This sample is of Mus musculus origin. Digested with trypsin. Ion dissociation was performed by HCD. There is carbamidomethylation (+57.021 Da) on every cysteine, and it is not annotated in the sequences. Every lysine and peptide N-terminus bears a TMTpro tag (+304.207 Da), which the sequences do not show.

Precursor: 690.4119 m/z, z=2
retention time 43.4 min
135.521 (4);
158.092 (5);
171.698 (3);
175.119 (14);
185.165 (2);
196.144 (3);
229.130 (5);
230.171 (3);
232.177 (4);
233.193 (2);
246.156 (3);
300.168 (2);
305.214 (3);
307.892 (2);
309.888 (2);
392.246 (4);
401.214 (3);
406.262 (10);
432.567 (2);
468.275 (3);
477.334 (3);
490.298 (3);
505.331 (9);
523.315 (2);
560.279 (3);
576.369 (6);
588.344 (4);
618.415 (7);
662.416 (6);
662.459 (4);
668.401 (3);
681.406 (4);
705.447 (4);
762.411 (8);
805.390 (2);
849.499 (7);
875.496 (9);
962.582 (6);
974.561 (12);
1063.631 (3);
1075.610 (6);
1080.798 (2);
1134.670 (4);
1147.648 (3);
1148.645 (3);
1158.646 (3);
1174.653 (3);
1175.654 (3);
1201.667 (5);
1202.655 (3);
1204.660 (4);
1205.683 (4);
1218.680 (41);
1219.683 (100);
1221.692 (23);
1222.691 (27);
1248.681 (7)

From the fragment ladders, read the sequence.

Precursor record: m/z 690.4119 | charge 2+ | neutral mass 1378.809 Da.

y ions read from the C-terminal end; the starting point is water plus a proton (19.018):
y1 175.119: +156.101 = R
y2 246.156: +71.037 = A
y 588.344: +342.188 = a gap, perhaps R + W
y 762.411: +174.067 = a mass that would fit S + S
y 875.496: +113.085 = L/I
y 974.561: +99.065 = V
From the last y ion up to MH+: 405.26 = T with the terminal +304.21

The b series is read from the N-terminus and starts from a proton (1.007):
b1 406.262: +405.255 = T with the terminal +304.21
b2 505.331: +99.069 = V
b3 618.415: +113.084 = L/I
b4 705.447: +87.032 = S
b6 849.499: +144.052 = a gap, perhaps G + S
b7 962.582: +113.083 = L/I
b8 1063.631: +101.049 = T
b9 1134.670: +71.039 = A
Remainder from the last b ion to MH+ minus water: 227.14 = a gap, perhaps A + R, or L/I + N, or Q + V

Across the two ladders, b 705.447 to the complement of y 588.344: 87.03 = S
Across the two ladders, b 849.499 to the complement of y 588.344: 57.02 = G

Assigned peptide TVLSSGLTAAR, theoretical mass 1378.810 Da. The steps do not tell L from I, so the letters chosen there are not shown by the ladders.

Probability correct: 0.99
Labelled peaks: 175.119 [y1], 246.156 [y2], 588.344 [y6], 762.411 [y8], 875.496 [y9], 974.561 [y10], 406.262 [b1], 505.331 [b2], 618.415 [b3], 705.447 [b4], 849.499 [b6], 962.582 [b7], 1063.631 [b8], 1134.670 [b9], 158.092 [y1-NH3], 229.130 [y2-NH3], 300.168 [y3-NH3], 401.214 [y4-NH3], 477.334 [a2], 681.406 [prec-H2O 2+], 305.214 [intact tag]